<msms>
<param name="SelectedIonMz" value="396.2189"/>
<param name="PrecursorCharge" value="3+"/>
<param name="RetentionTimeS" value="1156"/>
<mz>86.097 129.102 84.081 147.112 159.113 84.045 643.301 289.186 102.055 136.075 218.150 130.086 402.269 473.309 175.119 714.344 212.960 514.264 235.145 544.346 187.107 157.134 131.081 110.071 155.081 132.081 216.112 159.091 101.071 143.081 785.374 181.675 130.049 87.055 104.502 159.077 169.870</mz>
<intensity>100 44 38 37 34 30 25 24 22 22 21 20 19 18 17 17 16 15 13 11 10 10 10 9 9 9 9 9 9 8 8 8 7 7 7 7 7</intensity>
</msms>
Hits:
1. VREEEAALAAK, confident
Theoretical neutral mass: 1185.6354 Da
Mass error: -0.4 ppm
Matched intensity: 67%
Bonds covered: 7 of 10
Source protein: Periplakin (PPL, F1N2K8)
Position in protein: 947-957
Stretches of unproven order: V1-E4
Peak identities:
  86.097 immonium L/I
  129.102 y1-H2O
  84.081 immonium K-NH3
  147.112 y1
  84.045 immonium E-H2O
  643.301 b5
  289.186 y3
  102.055 immonium E
  218.150 y2
  130.086 y1-NH3
  402.269 y4
  473.309 y5
  714.344 b6
  514.264 b4
  544.346 y6
  143.081 int AA
  785.374 b7

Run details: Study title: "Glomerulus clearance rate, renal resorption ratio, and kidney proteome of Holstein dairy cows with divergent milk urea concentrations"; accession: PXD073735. The analysed material came from Bos taurus. Sample conditions: strain: German Holstein; material: kidney cortex and medulla; medium: total mixed ration, 15% crude protein. Proteolysis was carried out with trypsin. Acquisition was done on Q Exactive HF.